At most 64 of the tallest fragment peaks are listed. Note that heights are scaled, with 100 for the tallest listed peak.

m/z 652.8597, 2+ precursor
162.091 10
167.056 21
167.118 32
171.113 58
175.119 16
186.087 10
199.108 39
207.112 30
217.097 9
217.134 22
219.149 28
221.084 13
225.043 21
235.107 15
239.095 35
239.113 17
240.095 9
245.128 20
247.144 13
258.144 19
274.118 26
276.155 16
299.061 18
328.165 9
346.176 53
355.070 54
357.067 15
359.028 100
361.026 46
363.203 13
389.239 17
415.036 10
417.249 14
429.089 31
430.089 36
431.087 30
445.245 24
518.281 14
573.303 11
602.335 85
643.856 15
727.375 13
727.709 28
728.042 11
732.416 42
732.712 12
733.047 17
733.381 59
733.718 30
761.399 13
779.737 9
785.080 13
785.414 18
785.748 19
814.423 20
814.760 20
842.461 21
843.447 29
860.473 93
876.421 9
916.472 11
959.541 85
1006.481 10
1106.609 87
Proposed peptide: TPFVQK[hydroxyisobutyryl]ELEK, probability 0.90
Modified residues: hydroxyisobutyrylation on K6 | Elemental formula: C60H97N13O19 | Bonds covered: 8 of 9 | Stretches of unproven order: E9-K10
Labelled peaks:
m/z 171.113: a2
m/z 199.108: b2
m/z 217.134: internal PF-28
m/z 219.149: internal FV-28
m/z 245.128: internal PF
m/z 247.144: internal FV
m/z 258.144: y2-18
m/z 276.155: y2
m/z 328.165: b3-18
m/z 346.176: b3
m/z 389.239: y3
m/z 417.249: a4
m/z 445.245: b4
m/z 518.281: y4
m/z 573.303: b5
m/z 602.335: y9(2+)
m/z 643.856: parent-18(2+)
m/z 732.416: y5
m/z 842.461: y6-18
m/z 843.447: y6-17
m/z 860.473: y6
m/z 916.472: b7
m/z 959.541: y7
m/z 1106.609: y8

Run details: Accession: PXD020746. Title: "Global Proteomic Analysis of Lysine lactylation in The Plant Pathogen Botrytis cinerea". Experimental condition: organism: Botrytis cinerea; strain: B05.10; material: mycelium; genotype: wild type; medium: YEPD; extract: anti-lactyllysine enriched tryptic peptides. Cleavage enzyme: trypsin. Instrument: Q Exactive HF (fragmentation by HCD).